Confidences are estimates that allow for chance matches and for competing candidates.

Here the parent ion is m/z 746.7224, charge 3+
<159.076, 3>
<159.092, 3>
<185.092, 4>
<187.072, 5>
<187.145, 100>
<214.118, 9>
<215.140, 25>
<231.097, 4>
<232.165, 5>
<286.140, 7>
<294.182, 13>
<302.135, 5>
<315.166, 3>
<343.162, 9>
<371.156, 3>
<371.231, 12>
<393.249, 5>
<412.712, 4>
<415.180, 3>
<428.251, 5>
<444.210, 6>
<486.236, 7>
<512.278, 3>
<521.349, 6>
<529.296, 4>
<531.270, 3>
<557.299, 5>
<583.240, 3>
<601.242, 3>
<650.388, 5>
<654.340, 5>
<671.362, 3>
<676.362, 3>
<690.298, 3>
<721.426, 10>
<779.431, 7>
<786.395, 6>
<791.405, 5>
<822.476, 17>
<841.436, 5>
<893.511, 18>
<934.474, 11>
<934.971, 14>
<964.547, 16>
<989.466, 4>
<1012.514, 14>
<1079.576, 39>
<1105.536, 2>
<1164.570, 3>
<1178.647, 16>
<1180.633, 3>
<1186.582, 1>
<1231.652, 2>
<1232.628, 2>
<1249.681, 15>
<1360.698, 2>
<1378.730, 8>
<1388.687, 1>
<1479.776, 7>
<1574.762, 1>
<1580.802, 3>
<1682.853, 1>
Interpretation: TLK[+27.9949]GETTTEAVDAATAEKVFK
Certainty: 0.90
Modified residues: formylation on K3; Monoisotopic mass: 2237.1427 Da; Matched intensity: 84%; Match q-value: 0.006; Protein's organism: Streptococcus sp.; Neutral mass: 2237.145 Da; Order not fixed by the main ion series: T1-L2, F20-K21
Identified fragments:
159.076,int GE-CO
187.072,int GE
187.145,a2
214.118,int K[+27.9949]G
215.140,b2
231.097,int ET
286.140,int AVD
294.182,y2
302.135,int TEA
315.166,int AATA
343.162,int K[+27.9949]GE
371.231,b3
393.249,y3
415.180,int EAVD
428.251,b4
444.210,int K[+27.9949]GET
486.236,b9-H2O²⁺
521.349,y4
529.296,a5
557.299,b5
650.388,y5
721.426,y6
822.476,y7
841.436,y16²⁺
893.511,y8
934.474,y18²⁺
934.971,y18²⁺ isotope
964.547,y9
1012.514,y19²⁺
1079.576,y10
1178.647,y11
1249.681,y12
1360.698,y13-H2O
1378.730,y13
1479.776,y14
1580.802,y15

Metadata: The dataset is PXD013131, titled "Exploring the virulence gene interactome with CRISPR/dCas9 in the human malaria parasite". This sample is of Plasmodium falciparum 3D7 origin. Proteins were digested with trypsin. Acquisition: HCD on Q Exactive HF-X.